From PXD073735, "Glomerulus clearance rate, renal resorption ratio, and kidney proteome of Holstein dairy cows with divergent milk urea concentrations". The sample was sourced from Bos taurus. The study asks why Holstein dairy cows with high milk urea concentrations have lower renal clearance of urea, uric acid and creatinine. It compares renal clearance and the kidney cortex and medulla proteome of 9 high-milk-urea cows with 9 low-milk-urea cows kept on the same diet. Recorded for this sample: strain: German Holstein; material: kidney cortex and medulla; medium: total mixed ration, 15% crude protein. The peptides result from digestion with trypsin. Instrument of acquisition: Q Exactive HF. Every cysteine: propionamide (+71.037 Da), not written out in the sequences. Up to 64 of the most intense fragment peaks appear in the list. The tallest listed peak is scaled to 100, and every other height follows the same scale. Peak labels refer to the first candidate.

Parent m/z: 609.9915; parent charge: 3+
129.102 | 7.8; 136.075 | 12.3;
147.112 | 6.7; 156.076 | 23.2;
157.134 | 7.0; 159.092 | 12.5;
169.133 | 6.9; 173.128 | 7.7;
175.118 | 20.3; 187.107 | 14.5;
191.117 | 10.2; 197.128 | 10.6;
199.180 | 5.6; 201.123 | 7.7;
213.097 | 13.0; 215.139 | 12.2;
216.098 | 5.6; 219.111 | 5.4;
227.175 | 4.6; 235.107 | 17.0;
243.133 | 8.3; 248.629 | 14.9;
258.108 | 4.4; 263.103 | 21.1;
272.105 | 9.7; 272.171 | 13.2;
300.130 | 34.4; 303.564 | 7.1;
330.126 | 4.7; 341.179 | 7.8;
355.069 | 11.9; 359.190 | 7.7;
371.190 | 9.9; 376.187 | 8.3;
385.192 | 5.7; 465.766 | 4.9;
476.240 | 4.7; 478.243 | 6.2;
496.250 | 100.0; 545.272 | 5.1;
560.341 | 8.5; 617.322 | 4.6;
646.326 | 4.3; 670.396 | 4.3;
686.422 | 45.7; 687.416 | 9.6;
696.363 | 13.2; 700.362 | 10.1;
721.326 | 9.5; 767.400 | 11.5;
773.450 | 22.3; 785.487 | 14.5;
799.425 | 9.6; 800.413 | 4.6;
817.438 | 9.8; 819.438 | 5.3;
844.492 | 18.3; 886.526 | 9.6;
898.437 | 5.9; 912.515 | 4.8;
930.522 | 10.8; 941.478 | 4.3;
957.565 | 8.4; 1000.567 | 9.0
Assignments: y1 +H (156.076) | y2 +G (213.097) | y3 +S (300.130) | y5 +PV (496.250) | y5²⁺ (248.629) | y7 +SI (696.363) | y8 +A (767.400) | y9 +M (898.437) | b2 +LE (243.133) | b3 +Q (371.190) | b5 +FV (617.322) | b7 +SL (817.438) | b8 +L (930.522) | y5-H2O (478.243) | b7-H2O (799.425) | b7-NH3 (800.413) | b8-H2O (912.515) | a2 (215.139) | int PVSG (341.179)
Matches:
* LEQFVSLLMASIPVSGH	0.99
Molecular formula: C83H134N20O24S; Mass error: -4.0 ppm; Cleavages seen: 11 of 16; Observed mass: 1826.953 Da; Residues whose order the peaks leave open: L1-E2, F4-V5, S6-L7, S11-I12, P13-V14